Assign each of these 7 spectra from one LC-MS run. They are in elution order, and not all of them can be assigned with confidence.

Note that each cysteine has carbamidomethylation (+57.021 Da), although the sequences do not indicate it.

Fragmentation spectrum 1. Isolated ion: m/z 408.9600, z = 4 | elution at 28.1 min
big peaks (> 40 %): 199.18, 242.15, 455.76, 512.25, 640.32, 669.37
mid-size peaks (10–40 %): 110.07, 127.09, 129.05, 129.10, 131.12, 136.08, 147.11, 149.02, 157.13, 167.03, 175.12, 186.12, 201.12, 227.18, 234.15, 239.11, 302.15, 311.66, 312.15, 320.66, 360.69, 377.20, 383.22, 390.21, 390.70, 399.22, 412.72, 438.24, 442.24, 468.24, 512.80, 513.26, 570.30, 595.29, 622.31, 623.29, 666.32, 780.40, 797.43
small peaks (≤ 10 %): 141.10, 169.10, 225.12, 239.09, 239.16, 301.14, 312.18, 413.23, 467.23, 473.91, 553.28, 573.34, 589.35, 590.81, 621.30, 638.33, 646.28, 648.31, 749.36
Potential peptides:
  N[+0.9840]VTHIDQALQEAHR [0.75]
  NVTHIDQALQEAHR selected as M+1 [0.20]
Protein match: 2-methoxy-6-polyprenyl-1,4-benzoquinol methylase, mitochondrial (COQ5, Q5HYK3)
Ions assigned (top candidate): 110.07 is immonium H; 175.12 is y1; 311.66 is y5-18(2+); 312.15 is y5-17(2+); 312.18 is y2; 320.66 is y5(2+); 377.20 is y6(2+); 383.22 is y3; 412.72 is y7(2+); 468.24 is y8-17(2+); 590.81 is y10(2+); 622.31 is y5-18; 623.29 is y5-17; 640.32 is y5

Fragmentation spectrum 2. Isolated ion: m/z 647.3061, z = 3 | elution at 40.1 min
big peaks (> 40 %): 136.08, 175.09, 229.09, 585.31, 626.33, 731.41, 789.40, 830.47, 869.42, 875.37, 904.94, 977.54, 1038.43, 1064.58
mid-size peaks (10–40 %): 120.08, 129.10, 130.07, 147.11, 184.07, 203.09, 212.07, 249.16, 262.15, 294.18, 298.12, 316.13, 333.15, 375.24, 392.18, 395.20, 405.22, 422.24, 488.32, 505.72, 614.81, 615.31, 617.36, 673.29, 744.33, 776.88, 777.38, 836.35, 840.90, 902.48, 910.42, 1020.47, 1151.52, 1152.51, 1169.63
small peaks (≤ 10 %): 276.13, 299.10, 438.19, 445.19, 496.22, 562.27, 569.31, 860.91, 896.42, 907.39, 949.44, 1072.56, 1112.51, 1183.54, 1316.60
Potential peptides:
  MAGQSREDYIYGFQFK [0.99]
Protein match: Ecto-ADP-ribosyltransferase 3 (ART3, Q13508)
Ions assigned: 120.08 is immonium F; 129.10 is y1-18; 136.08 is immonium Y; 147.11 is y1; 175.09 is a2; 203.09 is b2; 276.13 is int FQ; 294.18 is y2; 333.15 is int GFQ; 392.18 is int DYI; 395.20 is y6(2+); 405.22 is y3-17; 422.24 is y3; 438.19 is b8(2+); 496.22 is int YGFQ; 569.31 is y4; 626.33 is y5; 776.88 is y12(2+); 777.38 is y12(2+) 13C; 789.40 is y6; 840.90 is y13(2+); 860.91 is y14-17(2+); 869.42 is y14(2+); 875.37 is b8; 896.42 is y15-17(2+); 902.48 is y7; 904.94 is y15(2+); 1038.43 is b9; 1151.52 is b10

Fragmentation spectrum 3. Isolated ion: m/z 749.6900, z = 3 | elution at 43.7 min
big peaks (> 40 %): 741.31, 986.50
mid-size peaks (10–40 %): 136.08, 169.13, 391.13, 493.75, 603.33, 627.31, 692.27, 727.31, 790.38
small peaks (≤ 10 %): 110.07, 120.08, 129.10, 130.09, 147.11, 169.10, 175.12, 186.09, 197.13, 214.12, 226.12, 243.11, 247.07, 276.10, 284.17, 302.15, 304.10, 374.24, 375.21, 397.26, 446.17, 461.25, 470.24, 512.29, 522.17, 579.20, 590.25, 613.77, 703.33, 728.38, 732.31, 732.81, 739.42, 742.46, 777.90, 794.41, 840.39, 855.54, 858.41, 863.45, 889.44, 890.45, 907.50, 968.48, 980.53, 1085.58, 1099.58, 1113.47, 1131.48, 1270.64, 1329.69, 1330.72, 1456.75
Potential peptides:
  SGMDMGIVNAGNLPVYDDIHK selected as M+1 [0.65]
  SGMDMGIVN[+0.9840]AGNLPVYDDIHK [0.20]
Either deamidation, or the instrument picked a heavier isotope.
Protein match: Methionine synthase (MTR, Q99707)
Ions assigned (top candidate): 110.07 is immonium H; 129.10 is y1-18; 130.09 is y1-17; 136.08 is immonium Y; 147.11 is y1; 169.13 is int PV-28; 186.09 is int NA; 197.13 is int PV; 214.12 is int VN; 243.11 is int NAG; 247.07 is int MD; 276.10 is b3; 284.17 is y2; 302.15 is int MGI; 304.10 is int GMD; 391.13 is b4; 397.26 is y3; 493.75 is y8(2+); 512.29 is y4; 522.17 is b5; 579.20 is b6; 590.25 is int PVYDD; 627.31 is y5; 692.27 is b7; 703.33 is int PVYDDI; 728.38 is y13(2+); 777.90 is y14(2+); 790.38 is y6; 889.44 is y7; 890.45 is y7 13C; 968.48 is y8-18; 986.50 is y8; 1099.58 is y9; 1270.64 is y11

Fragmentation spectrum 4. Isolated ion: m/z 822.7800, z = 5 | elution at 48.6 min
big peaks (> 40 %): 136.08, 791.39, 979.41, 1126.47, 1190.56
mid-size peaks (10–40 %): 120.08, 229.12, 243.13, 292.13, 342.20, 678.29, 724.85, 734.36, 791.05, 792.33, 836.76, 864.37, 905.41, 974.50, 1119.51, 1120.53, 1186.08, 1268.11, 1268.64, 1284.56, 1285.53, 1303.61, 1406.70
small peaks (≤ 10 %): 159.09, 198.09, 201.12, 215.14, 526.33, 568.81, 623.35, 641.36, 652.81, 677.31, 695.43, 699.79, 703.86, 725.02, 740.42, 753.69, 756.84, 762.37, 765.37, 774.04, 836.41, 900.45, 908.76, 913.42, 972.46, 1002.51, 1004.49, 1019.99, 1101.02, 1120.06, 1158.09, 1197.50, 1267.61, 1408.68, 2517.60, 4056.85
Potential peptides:
  HIQQYHMEDSEIKGEVLYLGYYQSAFDWDDETAK selected as M+1 [0.90]
Protein match: Protein OS-9 (OS9, Q13438)
Ions assigned: 120.08 is immonium F; 136.08 is immonium Y; 159.09 is immonium W; 201.12 is y2-17; 215.14 is int EI-28; 229.12 is int EV; 243.13 is int EI; 292.13 is int QY; 342.20 is int EVL; 678.29 is y6; 699.79 is b11(2+); 734.36 is b18(3+); 791.05 is b20(3+); 791.39 is b20(3+) 13C; 864.37 is y7; 913.42 is b15(2+); 979.41 is y8; 1101.02 is b18(2+); 1126.47 is y9; 1186.08 is b20(2+); 1197.50 is y10; 1267.61 is b21(2+); 1268.11 is b21(2+) 13C; 1284.56 is y11

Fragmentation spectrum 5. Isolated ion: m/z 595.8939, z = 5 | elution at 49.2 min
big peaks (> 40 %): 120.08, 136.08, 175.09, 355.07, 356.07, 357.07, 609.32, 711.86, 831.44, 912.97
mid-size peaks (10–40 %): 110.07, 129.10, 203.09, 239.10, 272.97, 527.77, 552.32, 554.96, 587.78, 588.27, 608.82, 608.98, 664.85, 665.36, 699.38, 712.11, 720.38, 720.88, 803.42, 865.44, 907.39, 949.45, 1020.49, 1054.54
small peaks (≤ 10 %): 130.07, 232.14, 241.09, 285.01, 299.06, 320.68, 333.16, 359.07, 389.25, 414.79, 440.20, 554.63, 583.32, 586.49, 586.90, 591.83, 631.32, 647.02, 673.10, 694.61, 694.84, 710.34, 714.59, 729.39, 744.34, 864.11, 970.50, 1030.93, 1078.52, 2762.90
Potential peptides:
  MAGQSREDYIYGFQFKAFHFYLTR [0.90]
Protein match: Ecto-ADP-ribosyltransferase 3 (ART3, Q13508)
Ions assigned: 110.07 is immonium H; 120.08 is immonium F; 136.08 is immonium Y; 175.09 is a2; 203.09 is b2; 333.16 is int GFQ; 389.25 is y3; 527.77 is y8(2+); 552.32 is y4; 554.63 is y13(3+); 583.32 is y9-17(2+); 591.83 is y9(2+); 608.98 is y14(3+); 609.32 is y14(3+) 13C; 665.36 is y10(2+); 699.38 is y5; 720.38 is y11-18(2+); 720.88 is y11-17(2+); 729.39 is y11(2+); 831.44 is y13(2+); 912.97 is y14(2+); 1054.54 is y8

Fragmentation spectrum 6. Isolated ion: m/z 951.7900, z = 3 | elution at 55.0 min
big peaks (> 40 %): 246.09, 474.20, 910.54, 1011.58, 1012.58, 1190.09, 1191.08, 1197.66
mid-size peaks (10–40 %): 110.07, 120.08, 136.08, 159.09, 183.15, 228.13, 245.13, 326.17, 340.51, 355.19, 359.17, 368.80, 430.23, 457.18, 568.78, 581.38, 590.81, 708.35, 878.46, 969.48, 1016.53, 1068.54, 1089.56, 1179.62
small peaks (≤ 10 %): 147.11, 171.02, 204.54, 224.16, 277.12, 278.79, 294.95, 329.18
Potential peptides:
  MNLDPFSQYSDEEVWTSLELAHLK selected as M+1 [0.90]
Protein match: Multidrug resistance-associated protein 1 (ABCC1, P33527)
Ions assigned: 110.07 is immonium H; 120.08 is immonium F; 136.08 is immonium Y; 147.11 is y1; 159.09 is immonium W; 228.13 is int NL; 245.13 is int PF; 246.09 is b2; 326.17 is int LDP; 359.17 is b3; 457.18 is b4-17; 474.20 is b4; 581.38 is y5; 910.54 is y8; 1011.58 is y9; 1012.58 is y9 13C; 1190.09 is y20(2+); 1197.66 is y10

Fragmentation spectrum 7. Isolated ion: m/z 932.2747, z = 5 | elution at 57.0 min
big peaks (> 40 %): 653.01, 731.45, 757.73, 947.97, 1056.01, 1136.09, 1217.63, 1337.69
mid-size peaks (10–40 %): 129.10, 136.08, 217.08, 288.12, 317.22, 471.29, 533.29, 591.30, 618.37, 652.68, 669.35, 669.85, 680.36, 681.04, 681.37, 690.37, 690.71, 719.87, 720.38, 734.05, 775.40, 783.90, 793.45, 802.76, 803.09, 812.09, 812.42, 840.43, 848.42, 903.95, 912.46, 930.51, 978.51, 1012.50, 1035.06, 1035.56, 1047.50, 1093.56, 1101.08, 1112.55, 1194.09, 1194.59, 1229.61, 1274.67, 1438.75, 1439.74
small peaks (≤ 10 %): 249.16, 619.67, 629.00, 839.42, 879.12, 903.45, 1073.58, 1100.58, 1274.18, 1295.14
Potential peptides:
  KTQIFLPMNFKDNHGIALMAYISEAQEQTPFYHLFSEAVK [0.99]
Protein match: Ecto-ADP-ribosyltransferase 3 (ART3, Q13508)
Ions assigned: 129.10 is y1-18; 136.08 is immonium Y; 217.08 is int SE; 288.12 is int SEA; 317.22 is y3; 471.29 is b4; 533.29 is y5; 591.30 is b15(3+); 618.37 is b5; 629.00 is b16(3+); 652.68 is b17(3+); 653.01 is b17(3+) 13C; 669.35 is y11(2+); 680.36 is y6; 690.37 is b18(3+); 690.71 is b18(3+) 13C; 719.87 is y12(2+); 720.38 is y12(2+) 13C; 731.45 is b6; 734.05 is b19(3+); 757.73 is b20(3+); 775.40 is y13-17(2+); 783.90 is y13(2+); 793.45 is y7; 812.09 is b21(3+); 812.42 is b21(3+) 13C; 839.42 is y14-18(2+); 848.42 is y14(2+); 903.45 is y15-18(2+); 903.95 is y15-17(2+); 912.46 is y15(2+); 930.51 is y8; 947.97 is y16(2+); 978.51 is b17(2+); 1012.50 is y17(2+); 1035.06 is b18(2+); 1035.56 is b18(2+) 13C; 1047.50 is y18-17(2+); 1056.01 is y18(2+); 1073.58 is b9; 1100.58 is b19(2+); 1101.08 is b19(2+) 13C; 1112.55 is y19(2+); 1136.09 is b20(2+); 1194.09 is y20(2+); 1194.59 is y20(2+) 13C; 1217.63 is b21(2+); 1229.61 is y21(2+); 1274.18 is b22(2+); 1295.14 is y22(2+); 1337.69 is y11; 1438.75 is y12; 1439.74 is y12 13C

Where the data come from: Derived from Homo sapiens. Cleavage enzyme: trypsin. The technique used to fragment the peptides was HCD.